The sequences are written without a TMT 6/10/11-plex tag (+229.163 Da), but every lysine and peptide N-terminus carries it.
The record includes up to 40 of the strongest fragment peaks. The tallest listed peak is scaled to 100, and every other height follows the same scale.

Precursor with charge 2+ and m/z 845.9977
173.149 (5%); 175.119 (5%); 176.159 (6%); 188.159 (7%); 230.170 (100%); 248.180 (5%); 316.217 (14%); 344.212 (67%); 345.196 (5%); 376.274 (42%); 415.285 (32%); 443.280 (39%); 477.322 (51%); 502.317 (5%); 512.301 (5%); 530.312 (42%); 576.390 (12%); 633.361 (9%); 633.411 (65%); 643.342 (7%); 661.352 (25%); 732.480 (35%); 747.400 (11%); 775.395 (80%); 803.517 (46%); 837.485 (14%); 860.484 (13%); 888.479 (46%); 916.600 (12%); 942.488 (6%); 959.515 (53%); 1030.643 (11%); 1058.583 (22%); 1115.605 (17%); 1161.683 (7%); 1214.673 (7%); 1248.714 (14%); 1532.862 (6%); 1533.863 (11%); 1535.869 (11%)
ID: NVSMNIAVGVTK (confidence 99%)
Modifications: only the fixed ones | Mass error: -2.6 ppm | Share of listed intensity explained: 94% | Protein: Malic enzyme (Men-b, E1JIZ4) | Protein positions: 547-558 | Species: Drosophila melanogaster | Precursor neutral mass: 1689.981 Da | Order not fixed by the main ion series: none
Fragment matches: 230.170: cleaved tag; 775.395: b5; 344.212: b1; 633.411: y4; 959.515: b7; 477.322: y2; 803.517: y6; 888.479: b6; 376.274: y1; 530.312: b3; 443.280: b2; 732.480: y5; 415.285: a2; 661.352: b4; 1058.583: b8; 1115.605: b9; 316.217: a1; 837.485: precursor-NH3^2; 1248.714: y10; 860.484: a6; 916.600: y7; 576.390: y3; 1030.643: y8; 747.400: a5; 633.361: a4; 1214.673: b10; 1161.683: y9; 643.342: b4-H2O; 942.488: b7-NH3; 502.317: a3; 512.301: b3-H2O

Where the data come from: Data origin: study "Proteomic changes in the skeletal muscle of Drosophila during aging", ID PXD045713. The sample material stems from Drosophila melanogaster. Sample details: run type: fraction series; strain: w1118; material: thorax (skeletal muscle), male; mixed conditions: age 1 week and 8 weeks; fraction: 4. The sample was digested using trypsin. The fragmentation method was HCD, and the measurements were made on Orbitrap Fusion.